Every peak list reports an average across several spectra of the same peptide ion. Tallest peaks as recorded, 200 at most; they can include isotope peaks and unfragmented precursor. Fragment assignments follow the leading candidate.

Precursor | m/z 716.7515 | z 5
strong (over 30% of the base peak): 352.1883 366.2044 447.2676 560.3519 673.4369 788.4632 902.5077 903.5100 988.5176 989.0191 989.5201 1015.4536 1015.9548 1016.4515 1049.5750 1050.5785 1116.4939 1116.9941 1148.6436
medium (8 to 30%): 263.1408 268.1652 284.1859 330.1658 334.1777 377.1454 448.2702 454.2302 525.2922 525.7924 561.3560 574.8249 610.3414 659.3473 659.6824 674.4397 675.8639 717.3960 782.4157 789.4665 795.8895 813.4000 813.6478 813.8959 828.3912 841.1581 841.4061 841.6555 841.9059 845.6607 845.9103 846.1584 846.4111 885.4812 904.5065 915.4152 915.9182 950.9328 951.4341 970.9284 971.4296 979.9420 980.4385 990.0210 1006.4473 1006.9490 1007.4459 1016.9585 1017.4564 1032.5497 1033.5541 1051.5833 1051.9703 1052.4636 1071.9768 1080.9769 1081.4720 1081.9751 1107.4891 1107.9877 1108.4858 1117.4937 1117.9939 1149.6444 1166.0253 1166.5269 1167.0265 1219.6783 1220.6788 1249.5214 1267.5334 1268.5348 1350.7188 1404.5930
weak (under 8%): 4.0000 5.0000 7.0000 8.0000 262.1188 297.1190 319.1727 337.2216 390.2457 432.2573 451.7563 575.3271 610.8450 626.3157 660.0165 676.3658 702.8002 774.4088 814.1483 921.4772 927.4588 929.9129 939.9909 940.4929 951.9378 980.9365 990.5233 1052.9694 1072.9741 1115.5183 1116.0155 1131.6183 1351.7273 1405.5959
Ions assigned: [(390.2457, "y3"), (447.2676, "y4"), (560.3519, "y5"), (673.4369, "y6"), (337.2216, "y6++"), (788.4632, "y7"), (902.5077, "y8"), (451.7563, "y8++"), (1049.5750, "y9"), (525.2922, "y9++"), (1148.6436, "y10"), (574.8249, "y10++"), (1219.6783, "y11"), (610.3414, "y11++"), (1350.7188, "y12"), (675.8639, "y12++"), (939.9909, "y18++"), (988.5176, "y19++"), (659.3473, "y19+++"), (330.1658, "b3"), (1115.5183, "b22++"), (885.4812, "y8-NH3"), (1032.5497, "y9-NH3"), (1131.6183, "y10-NH3"), (262.1188, "internal FN"), (268.1652, "internal PGL"), (377.1454, "internal FND"), (454.2302, "internal PGLAD"), (448.2702, "y4 iso1"), (525.7924, "y9++ iso1"), (561.3560, "y5 iso1"), (575.3271, "y10++ iso1"), (610.8450, "y11++ iso1"), (659.6824, "y19+++ iso1"), (660.0165, "y19+++ iso2"), (674.4397, "y6 iso1"), (676.3658, "y12++ iso1"), (789.4665, "y7 iso1"), (903.5100, "y8 iso1"), (904.5065, "y8 iso2"), (940.4929, "y18++ iso1"), (989.0191, "y19++ iso1"), (989.5201, "y19++ iso2"), (990.0210, "y19++ iso3"), (1033.5541, "y9-NH3 iso1"), (1050.5785, "y9 iso1"), (1051.5833, "y9 iso2"), (1116.0155, "b22++ iso1"), (1149.6444, "y10 iso1"), (1220.6788, "y11 iso1"), (1351.7273, "y12 iso1")]
Suggested sequence: SLEANN[Deamidated]GHDGTWIAHPGLADTAMAVFNDILGSRK
Certainty: likely
Not ruled out: SLEAN[Deamidated]NGHDGTWIAHPGLADTAMAVFNDILGSRK [long shot]
The peaks do not settle the modification site.

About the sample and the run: Taxonomy: Escherichia coli. Fragmentation | HCD.